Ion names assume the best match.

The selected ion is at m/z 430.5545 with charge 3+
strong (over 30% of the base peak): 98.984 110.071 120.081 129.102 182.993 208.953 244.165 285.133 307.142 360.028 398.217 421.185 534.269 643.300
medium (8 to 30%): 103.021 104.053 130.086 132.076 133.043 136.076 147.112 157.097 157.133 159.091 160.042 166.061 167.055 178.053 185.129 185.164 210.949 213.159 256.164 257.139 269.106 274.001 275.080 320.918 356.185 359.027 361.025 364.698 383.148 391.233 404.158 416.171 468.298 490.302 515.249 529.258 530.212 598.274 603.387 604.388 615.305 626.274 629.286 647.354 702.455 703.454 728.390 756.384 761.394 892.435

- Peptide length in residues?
  It contains 10 residues.

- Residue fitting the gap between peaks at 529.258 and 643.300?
  The gap amounts to 114.042; the matching residue is asparagine (N) at residue mass 114.043.

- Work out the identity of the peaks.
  {"147.112": "y_1", "307.142": "y_2", "421.185": "y_3", "534.269": "y_4", "647.354": "y_5", "761.394": "y_6", "892.435": "y_7", "515.249": "y_8^2", "398.217": "b_3", "529.258": "b_4", "643.300": "b_5", "756.384": "b_6", "129.102": "y_1-H2O", "130.086": "y_1-NH3", "404.158": "y_3-NH3", "626.274": "b_5-NH3", "615.305": "a_5", "728.390": "a_6", "383.148": "internal HMN", "416.171": "internal FHM", "530.212": "internal FHMN", "104.053": "immonium M", "110.071": "immonium H", "120.081": "immonium F", "133.043": "immonium C(cam)"}

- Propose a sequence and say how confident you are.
    LFHMNILNC[+57.0215]K	99%

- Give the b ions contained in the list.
  b3, b4, b5 and b6.

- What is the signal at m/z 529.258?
  m/z 529.258 is identified as b_4, representing the first 4 residues (LFHM), charge 1+.

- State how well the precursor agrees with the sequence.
  Using the theoretical m/z of 430.5546, one obtains an error of -0.3 ppm.